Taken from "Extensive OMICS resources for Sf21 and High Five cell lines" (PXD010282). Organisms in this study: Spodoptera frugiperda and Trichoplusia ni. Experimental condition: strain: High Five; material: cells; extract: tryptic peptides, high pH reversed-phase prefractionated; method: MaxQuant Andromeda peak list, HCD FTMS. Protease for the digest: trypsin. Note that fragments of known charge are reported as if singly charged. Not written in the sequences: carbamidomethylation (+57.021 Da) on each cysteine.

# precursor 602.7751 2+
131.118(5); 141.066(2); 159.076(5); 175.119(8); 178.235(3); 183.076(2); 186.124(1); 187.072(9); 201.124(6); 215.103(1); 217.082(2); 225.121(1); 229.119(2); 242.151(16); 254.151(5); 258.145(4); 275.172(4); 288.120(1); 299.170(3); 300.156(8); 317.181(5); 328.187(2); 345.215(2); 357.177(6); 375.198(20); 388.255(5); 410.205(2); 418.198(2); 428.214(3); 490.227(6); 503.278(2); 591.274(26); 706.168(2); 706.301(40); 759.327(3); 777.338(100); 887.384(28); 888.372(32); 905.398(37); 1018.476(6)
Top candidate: ADLQADTDAER
Match probability: 0.99
Monoisotopic mass: 1203.5368 Da
Matched intensity: 88%
Bond coverage: 8 of 10
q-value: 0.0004
Protein: Small ribosomal subunit protein eS1 (Q95V35)
Peptide ends: one end was not made by the enzyme
Stretches of unproven order: A1-D2, A9-E10
What each peak is: a2 159.076; y1 175.119; b2 187.072; internal DL-CO 201.124; internal DT 217.082; internal DL 229.119; internal LQ 242.151; internal ADT 288.120; b3 300.156; internal DLQ 357.177; y3 375.198; b4-H2O 410.205; b4 428.214; y4 490.227; y5 591.274; y6 706.301; y7-H2O 759.327; y7 777.338; y8-H2O 887.384; y8-NH3 888.372; y8 905.398; y9 1018.476